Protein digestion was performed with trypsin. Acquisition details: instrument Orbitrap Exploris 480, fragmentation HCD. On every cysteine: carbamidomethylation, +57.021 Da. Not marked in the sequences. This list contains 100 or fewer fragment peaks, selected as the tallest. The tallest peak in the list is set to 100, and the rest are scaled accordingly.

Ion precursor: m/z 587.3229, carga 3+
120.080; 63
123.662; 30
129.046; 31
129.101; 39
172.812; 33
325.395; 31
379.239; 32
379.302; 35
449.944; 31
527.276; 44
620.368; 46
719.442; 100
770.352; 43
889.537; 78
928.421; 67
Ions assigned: 620.368 y5 | 719.442 y6 +V | 889.537 y8 +GI | 527.276 b4 | 770.352 b6 +QD | 928.421 b8 +TG | 129.101 y1-H2O | 120.080 immonium F
Peptide: RPLCQDTGIVNVFLK
Estimated confidence: good
Modifications: only the fixed ones
Theoretical neutral mass: 1758.9451 Da
Precursor mass error: +1.0 ppm
Intensity explained: 68%
Cleavages seen: 6 of 14
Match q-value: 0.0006
Neutral mass: 1758.947 Da
Residues whose order the peaks leave open: R1-C4, Q5-D6, N11-K15